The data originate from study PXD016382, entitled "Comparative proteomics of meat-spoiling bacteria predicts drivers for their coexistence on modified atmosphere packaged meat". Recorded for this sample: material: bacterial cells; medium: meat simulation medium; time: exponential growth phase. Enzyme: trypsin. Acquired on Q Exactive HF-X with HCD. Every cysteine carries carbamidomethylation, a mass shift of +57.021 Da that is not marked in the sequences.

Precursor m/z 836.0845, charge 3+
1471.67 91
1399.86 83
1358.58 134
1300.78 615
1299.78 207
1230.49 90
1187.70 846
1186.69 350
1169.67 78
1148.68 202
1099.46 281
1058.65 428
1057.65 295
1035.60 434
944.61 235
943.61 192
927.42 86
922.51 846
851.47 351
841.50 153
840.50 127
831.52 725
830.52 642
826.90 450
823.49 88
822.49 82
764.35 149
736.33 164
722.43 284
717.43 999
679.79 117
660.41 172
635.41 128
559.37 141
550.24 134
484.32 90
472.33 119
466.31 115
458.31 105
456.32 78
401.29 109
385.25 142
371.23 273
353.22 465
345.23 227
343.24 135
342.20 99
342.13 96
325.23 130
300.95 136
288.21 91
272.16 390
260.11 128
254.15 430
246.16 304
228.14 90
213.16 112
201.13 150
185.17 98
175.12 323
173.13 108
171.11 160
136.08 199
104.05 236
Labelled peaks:
y1 +R 175.12
y2 +L 288.21
y3 +L 401.29
y4 +A 472.33
y6 +SY 722.43
y7 +E 851.47
y8 +A 922.51
y9 +I 1035.60
y10 +L 1148.68
b7 764.35
b10 +YGD 1099.46
b10(2+) 550.24
b12(2+) +MQ 679.79
b13 +L 1471.67
b13(2+) 736.33
b17-18(2+) 927.42
Imm-M 104.05
Imm-Y 136.08
ID: MVHN[-17.0265]GIEYGDMQLIAESYALLR 65% / anything else 35%